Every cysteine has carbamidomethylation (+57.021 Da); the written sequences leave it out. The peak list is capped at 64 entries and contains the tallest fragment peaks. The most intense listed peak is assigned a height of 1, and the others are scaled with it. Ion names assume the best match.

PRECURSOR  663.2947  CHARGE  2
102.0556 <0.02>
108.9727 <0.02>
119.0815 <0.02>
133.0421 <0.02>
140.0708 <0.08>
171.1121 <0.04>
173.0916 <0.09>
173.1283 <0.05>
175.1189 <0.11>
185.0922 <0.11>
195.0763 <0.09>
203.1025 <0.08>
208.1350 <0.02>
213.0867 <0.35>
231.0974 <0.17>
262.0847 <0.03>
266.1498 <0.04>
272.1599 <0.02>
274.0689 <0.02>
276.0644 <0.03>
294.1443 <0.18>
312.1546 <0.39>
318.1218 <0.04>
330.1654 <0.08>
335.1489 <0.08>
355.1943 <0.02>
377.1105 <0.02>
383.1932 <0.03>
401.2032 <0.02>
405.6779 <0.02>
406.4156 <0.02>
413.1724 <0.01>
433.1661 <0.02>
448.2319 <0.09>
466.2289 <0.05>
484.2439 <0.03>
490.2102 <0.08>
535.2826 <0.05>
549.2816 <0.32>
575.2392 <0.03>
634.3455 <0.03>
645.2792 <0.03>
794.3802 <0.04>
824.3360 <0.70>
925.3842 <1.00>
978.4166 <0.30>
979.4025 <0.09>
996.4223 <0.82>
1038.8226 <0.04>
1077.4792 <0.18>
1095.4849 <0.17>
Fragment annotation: y1 +R (175.1189), y2 +C (335.1489), y3 +L (448.2319), y4 +T (549.2816), y6 +CD (824.3360), y7 +T (925.3842), y8 +A (996.4223), y9 +V (1095.4849), b2 +ET (231.0974), b3 +V (330.1654), b4 +A (401.2032), y2-NH3 (318.1218), y8-H2O (978.4166), y8-NH3 (979.4025), y9-H2O (1077.4792), b2-H2O (213.0867), b3-H2O (312.1546), b4-H2O (383.1932), b5-H2O (484.2439), a1 (102.0556), a2 (203.1025), VA internal (171.1121), AT internal (173.0916), TC internal (262.0847), TVA internal (272.1599), CD internal (276.0644), TCD internal (377.1105), Imm-C(cam) (133.0421)
Best candidate: ETVATCDTLCR
Probability: 99%
Close rivals: none
Mods: only the fixed ones; Calculated monoisotopic mass: 1324.5751 Da; Intensity explained: 83%; Taxon: Drosophila melanogaster

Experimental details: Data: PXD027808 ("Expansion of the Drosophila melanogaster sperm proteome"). Sample source (organism): Drosophila melanogaster. The sample: strain: w1118; material: sperm from seminal vesicles; time: 7 days old; medium: cornmeal medium. Digestion enzyme: trypsin. These spectra were measured on Q Exactive.